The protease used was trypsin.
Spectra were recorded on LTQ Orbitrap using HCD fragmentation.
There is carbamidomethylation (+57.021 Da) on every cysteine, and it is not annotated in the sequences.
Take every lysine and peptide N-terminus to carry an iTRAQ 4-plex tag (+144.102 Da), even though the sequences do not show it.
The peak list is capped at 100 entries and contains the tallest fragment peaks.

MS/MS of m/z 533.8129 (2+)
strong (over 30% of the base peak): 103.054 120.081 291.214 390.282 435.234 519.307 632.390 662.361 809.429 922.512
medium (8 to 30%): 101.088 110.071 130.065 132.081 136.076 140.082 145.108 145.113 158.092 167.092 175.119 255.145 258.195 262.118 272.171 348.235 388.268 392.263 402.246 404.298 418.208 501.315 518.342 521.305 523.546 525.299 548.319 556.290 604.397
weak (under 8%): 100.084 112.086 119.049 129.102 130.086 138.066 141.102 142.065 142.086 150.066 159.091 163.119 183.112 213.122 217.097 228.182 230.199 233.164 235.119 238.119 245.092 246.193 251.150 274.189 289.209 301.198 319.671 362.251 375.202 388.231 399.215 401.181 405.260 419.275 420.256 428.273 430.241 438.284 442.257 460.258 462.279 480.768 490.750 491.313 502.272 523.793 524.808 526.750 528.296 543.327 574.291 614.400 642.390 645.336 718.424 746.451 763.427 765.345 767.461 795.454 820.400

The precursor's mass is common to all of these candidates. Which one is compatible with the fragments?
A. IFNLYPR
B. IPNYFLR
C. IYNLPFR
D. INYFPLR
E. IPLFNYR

It is A, IFNLYPR.

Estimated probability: 99%
Peak annotations: 112.09 is immonium R-NH3, 120.08 is immonium F, 136.08 is immonium Y, 145.11 is intact tag, 158.09 is y1-NH3, 175.12 is y1, 230.20 is a1, 255.15 is y2-NH3, 258.20 is b1, 272.17 is y2, 375.20 is int FNL, 405.26 is b2, 418.21 is y3-NH3, 435.23 is y3, 491.31 is a3, 502.27 is b3-NH3, 519.31 is b3, 524.81 is precursor-H2O 2+, 525.30 is precursor-NH3 2+, 548.32 is y4, 604.40 is a4, 632.39 is b4, 645.34 is y5-NH3, 662.36 is y5, 767.46 is a5, 795.45 is b5, 809.43 is y6